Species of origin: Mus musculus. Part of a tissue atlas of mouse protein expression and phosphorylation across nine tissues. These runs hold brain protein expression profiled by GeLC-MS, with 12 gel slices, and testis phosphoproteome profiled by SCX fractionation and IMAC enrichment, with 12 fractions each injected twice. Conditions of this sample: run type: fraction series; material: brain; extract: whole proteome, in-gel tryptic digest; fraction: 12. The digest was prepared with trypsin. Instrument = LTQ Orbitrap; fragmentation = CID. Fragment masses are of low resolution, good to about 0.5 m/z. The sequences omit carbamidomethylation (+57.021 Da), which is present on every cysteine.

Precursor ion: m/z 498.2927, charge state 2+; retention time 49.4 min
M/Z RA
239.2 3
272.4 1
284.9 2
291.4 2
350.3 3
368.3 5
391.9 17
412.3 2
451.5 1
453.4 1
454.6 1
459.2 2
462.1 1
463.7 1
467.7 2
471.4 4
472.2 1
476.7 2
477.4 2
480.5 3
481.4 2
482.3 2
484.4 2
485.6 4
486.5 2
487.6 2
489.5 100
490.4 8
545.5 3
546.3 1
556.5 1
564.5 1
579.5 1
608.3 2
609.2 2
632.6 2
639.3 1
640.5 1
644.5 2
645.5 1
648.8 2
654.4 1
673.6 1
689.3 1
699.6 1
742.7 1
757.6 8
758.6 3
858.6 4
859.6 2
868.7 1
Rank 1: HTLVWALR
ID confidence: good, 90%
Next best: none
PTMs: none
Molecular formula: C47H74N14O10
Theoretical neutral mass: 994.5712 Da
Mass error: -0.4 ppm
Intensity explained: 56%
Bonds covered: 4 of 7
Measured neutral mass: 994.571 Da
Residues whose order the peaks leave open: W5-R8
Identified fragments: b2 (239.2), parent-H2O 2+ (489.5), y4 (545.5), y5 (644.5), y5 iso1 (645.5), y6 (757.6), y6 iso1 (758.6), y7 (858.6), y7 iso1 (859.6)